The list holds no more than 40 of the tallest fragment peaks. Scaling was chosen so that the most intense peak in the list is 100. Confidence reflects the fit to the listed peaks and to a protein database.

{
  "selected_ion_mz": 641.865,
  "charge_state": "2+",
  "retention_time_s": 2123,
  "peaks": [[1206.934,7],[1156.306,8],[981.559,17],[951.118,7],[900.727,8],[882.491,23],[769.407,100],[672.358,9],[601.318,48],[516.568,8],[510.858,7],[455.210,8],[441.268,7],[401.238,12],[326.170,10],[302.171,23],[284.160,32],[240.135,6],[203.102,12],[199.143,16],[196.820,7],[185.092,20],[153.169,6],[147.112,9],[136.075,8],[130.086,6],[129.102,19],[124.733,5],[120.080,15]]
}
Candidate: TTVVLPAPVEEK
Assignment confidence: 0.99
Mods: none; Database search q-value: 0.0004; From protein: Phospho-N-acetylmuramoyl-pentapeptide-transferase (mraY, A5FIY0); Protein positions: 174-185; Taxon: Flavobacterium johnsoniae; Residues the ladder does not order: P8-E11
Ions assigned: 769.407 [y7]; 601.318 [y5]; 284.160 [b3-H2O]; 882.491 [y8]; 302.171 [b3]; 185.092 [b2-H2O]; 129.102 [y1-H2O]; 981.559 [y9]; 199.143 [int. VV]; 203.102 [b2]; 401.238 [b4]; 326.170 [int. PVE]; 672.358 [y6]; 147.112 [y1]; 455.210 [int. PVEE]; 130.086 [y1-NH3]

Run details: Sample origin: Flavobacterium johnsoniae UW101. Recorded for this sample: strain: UW101; extract: SDS-PAGE gel bands, trypsin digest. The proteins were cleaved with trypsin. The instrument in this experiment was Orbitrap Fusion Lumos.